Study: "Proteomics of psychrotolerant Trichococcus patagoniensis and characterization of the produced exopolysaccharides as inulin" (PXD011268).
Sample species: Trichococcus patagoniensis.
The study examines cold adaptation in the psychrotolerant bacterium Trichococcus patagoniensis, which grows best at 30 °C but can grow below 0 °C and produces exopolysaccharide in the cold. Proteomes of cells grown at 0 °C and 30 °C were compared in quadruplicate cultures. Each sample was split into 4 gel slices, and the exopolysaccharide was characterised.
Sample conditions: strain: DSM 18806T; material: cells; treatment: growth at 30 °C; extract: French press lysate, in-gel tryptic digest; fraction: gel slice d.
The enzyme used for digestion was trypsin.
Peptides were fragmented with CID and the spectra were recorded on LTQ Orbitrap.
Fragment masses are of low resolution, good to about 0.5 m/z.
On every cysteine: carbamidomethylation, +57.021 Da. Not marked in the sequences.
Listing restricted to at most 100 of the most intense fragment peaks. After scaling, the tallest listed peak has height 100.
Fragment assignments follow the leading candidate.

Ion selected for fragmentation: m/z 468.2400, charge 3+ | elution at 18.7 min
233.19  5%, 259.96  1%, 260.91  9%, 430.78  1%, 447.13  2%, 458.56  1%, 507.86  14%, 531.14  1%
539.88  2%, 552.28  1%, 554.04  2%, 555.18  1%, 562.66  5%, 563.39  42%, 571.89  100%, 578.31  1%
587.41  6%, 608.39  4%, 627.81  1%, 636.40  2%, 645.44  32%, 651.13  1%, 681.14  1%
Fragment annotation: y8(2+) 507.86 | y9(2+) +Q 571.89 | y10(2+) +F 645.44 | b2 +LF 260.91 | y9-H2O(2+) 562.66 | a2 233.19
Matches:
1. LFQSM[+15.9949]VENYKK 99%
Modified residues: oxidation on M5; Molecular formula: C63H99N15O19S; Theoretical neutral mass: 1401.6962 Da; Mass error: +1.4 ppm; Cleavages seen: 3 of 10; Species: Trichococcus patagoniensis; Measured neutral mass: 1401.698 Da